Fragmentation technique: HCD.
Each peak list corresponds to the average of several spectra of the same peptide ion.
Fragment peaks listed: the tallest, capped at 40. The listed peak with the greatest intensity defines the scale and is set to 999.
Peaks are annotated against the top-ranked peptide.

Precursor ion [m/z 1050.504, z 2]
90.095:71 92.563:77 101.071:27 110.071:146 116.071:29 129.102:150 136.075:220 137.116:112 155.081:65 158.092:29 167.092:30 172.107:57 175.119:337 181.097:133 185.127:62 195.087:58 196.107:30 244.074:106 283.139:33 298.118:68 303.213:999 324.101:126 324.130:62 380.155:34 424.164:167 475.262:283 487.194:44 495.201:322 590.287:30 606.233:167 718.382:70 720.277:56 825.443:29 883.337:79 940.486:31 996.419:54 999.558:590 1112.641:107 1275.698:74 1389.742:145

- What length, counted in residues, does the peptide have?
  Length: 17 residues.

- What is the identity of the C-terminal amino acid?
  The residue is arginine (R).

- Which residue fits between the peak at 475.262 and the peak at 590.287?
  A difference of 115.025 is observed; it matches aspartate (D), residue mass 115.027.

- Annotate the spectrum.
  - y1 +R, 175.119
- y2 +K, 303.213
- y4 +GD, 475.262
- y5 +D, 590.287
- y6 +K, 718.382
- y9 +PAI, 999.558
- y10 +L, 1112.641
- y11 +Y, 1275.698
- y12 +N, 1389.742
- b2 +YC[Carbamidomethyl], 324.101
- y1-NH3, 158.092
- int. AI, 185.127
- imm Q, 101.071
- imm Y, 136.075

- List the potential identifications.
  YC[Carbamidomethyl]M[Carbamidomethyl]AQNYLPAIKDGDKR
Confidence: 98%

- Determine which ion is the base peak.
  The signal at m/z 303.213 corresponds to y2, namely the last 2 residues (KR), charge 1+.

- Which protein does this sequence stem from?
  Glutathione synthetase (gshB, P04425), residues 194 to 210.